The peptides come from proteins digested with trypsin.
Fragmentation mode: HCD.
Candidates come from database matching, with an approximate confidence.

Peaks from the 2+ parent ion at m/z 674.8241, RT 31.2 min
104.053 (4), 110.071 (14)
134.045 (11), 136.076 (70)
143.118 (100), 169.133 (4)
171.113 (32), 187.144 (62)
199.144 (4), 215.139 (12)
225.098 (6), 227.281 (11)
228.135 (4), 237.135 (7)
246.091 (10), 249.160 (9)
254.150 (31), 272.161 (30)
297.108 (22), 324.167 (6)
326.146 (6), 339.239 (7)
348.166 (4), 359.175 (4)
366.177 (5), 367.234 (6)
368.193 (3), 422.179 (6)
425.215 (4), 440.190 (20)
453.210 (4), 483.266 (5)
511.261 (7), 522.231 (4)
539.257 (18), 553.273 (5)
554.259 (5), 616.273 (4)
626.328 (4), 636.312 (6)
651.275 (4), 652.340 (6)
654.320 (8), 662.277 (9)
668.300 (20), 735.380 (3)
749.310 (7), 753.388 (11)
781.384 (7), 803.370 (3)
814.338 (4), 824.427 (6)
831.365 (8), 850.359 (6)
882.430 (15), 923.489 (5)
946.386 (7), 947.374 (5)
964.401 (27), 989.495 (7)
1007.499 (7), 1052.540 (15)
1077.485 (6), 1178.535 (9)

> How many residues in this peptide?
Residues: 12.

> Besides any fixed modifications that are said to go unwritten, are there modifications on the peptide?
Nope.

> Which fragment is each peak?
y_1 134.05, y_2 297.11, y_5 662.28, y_6 749.31, y_7 850.36, y_8 964.40, y_9 1077.49, y_10 1178.54, b_2 171.11, b_3 272.16, b_8 824.43, b_9 923.49, b_10 1052.54, y_8-H2O 946.39, y_8-NH3 947.37, b_3-H2O 254.15, b_4-H2O 367.23, a_2 143.12, int IT-CO 187.14, int IT 215.14, int SH 225.10, int IN 228.14, int HV 237.14, int SHV 324.17, int TSH 326.15, int HVE-H2O 348.17, int HVE 366.18, int TSHV 425.22, int NTSH 440.19, int SHVE 453.21, imm(H) 110.07, imm(Y) 136.08

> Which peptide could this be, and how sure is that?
{"GITINTSHVEYD": "very strong, 99%"}

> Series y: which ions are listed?
y1, y2, y5, y6, y7, y8, y9 and y10.

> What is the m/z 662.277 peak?
You are looking at y_5 at m/z 662.277, which corresponds to the last 5 residues (HVEYD), charge 1+.